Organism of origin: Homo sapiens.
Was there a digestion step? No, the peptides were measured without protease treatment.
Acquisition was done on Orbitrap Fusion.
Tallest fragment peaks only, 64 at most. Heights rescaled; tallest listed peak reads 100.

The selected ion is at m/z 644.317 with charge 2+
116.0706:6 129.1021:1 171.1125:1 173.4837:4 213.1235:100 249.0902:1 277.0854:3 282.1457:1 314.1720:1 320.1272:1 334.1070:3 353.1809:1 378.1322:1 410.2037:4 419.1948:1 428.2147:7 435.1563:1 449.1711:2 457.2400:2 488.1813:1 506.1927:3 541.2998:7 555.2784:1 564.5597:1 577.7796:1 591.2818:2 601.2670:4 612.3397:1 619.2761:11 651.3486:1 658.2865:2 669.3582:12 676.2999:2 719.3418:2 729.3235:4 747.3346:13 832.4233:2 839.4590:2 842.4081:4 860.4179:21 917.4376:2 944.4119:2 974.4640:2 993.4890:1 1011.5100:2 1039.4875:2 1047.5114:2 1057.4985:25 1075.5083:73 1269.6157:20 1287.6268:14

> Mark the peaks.
116.0706	y_1+
213.1235	y_2+
314.1720	y_3+
428.2147	y_5+
541.2998	y_6+
612.3397	y_7+
669.3582	y_8+
839.4590	y_10+
320.1272	b_3+
449.1711	b_4+
506.1927	b_5+
619.2761	b_6+
676.2999	b_7+
747.3346	b_8+
860.4179	b_9+
917.4376	b_10+
974.4640	b_11+
1075.5083	b_12+
353.1809	y_4-H2O+
410.2037	y_5-H2O+
651.3486	y_8-H2O+
488.1813	b_5-H2O+
555.2784	b_6-CH4SO+
601.2670	b_6-H2O+
658.2865	b_7-H2O+
729.3235	b_8-H2O+
842.4081	b_9-H2O+
1011.5100	b_12-CH4SO+
1057.4985	b_12-H2O+
591.2818	a_6+
719.3418	a_8+
832.4233	a_9+
1047.5114	a_12+
1287.6268	p+
171.1125	internal GI
249.0902	internal TM[+15.9949]
277.0854	internal M[+15.9949]E
334.1070	internal M[+15.9949]EG
378.1322	internal TM[+15.9949]E
435.1563	internal TM[+15.9949]EG

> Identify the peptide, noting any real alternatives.
1) ATM[+15.9949]EGIGAIGGTPP: 99%

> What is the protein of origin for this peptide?
Non-POU domain-containing octamer-binding protein (NONO, Q15233), residues 439 to 452.

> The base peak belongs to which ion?
The ion at m/z 213.1235 is y_2+, corresponding to the last 2 residues (PP), charge 1+.